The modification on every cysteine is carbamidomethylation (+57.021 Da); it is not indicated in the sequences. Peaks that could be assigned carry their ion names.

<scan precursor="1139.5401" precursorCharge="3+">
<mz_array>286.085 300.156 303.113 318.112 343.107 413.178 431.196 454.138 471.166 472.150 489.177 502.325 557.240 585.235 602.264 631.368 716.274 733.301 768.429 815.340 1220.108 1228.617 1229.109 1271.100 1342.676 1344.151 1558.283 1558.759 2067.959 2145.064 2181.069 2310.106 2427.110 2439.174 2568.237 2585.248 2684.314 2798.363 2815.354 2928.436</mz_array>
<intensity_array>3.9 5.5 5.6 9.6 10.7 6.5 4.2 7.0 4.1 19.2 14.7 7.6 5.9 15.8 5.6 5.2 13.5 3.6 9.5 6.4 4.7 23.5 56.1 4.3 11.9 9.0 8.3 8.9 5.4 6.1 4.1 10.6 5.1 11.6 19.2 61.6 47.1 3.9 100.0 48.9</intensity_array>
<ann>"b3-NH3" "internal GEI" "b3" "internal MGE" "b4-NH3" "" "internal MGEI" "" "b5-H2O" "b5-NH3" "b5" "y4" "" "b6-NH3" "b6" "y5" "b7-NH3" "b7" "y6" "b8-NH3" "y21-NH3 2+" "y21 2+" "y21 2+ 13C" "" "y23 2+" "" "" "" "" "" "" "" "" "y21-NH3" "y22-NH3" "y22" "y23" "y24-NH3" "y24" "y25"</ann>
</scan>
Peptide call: GNMGEIMVEPSQGPYRAESMIGWQHELIEK (confidence 90%)
PTMs: none
Calculated monoisotopic mass: 3415.5999 Da
Error: -0.4 ppm
Intensity explained: 87%
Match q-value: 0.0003
Source protein: Copper-containing nitrite reductase (aniA, A0A060HSA2)
Location: 310-339
Precursor neutral mass: 3415.598 Da
Stretches of unproven order: G1-M3, G4-E5, P10-Q24, L27-K30

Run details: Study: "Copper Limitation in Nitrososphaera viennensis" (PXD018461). The biological source of the sample is Nitrososphaera viennensis EN76. Recorded for this sample: strain: EN76; material: cells; treatment: copper limitation (TETA chelator); time: 13 days; extract: TRIzol protein extract. Protease: trypsin. The instrument used was Q Exactive Plus. Multiply charged fragments may be listed at their singly charged m/z, since the data were charge-deconvoluted.